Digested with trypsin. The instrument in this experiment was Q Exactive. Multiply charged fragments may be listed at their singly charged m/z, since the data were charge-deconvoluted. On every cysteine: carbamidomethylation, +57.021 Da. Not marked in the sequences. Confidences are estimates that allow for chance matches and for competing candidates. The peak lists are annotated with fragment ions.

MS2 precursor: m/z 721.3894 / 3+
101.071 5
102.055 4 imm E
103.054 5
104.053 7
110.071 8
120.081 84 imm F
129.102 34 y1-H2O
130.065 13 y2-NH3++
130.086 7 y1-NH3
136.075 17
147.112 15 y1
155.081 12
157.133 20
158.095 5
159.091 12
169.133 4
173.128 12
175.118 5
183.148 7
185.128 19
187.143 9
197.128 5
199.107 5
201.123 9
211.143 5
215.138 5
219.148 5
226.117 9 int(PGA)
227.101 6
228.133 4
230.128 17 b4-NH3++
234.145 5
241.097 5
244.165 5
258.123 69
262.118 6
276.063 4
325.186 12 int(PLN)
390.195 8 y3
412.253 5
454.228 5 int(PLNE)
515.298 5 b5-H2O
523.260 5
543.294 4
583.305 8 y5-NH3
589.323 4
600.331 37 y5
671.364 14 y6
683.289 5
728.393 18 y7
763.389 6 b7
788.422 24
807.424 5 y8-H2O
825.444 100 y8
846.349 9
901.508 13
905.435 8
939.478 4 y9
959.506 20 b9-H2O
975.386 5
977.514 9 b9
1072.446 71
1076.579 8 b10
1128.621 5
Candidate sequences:
#1 KFTVGETITVFNPGAPLNEK (high)
Modifications: none; Elemental formula: C99H156N24O30; Mass error: +2.1 ppm; Explained intensity: 50%; Cleavages seen: 10 of 19; Neutral mass: 2161.146 Da; Order not fixed by the main ion series: K1-T7, I8-T9, P16-L17, N18-E19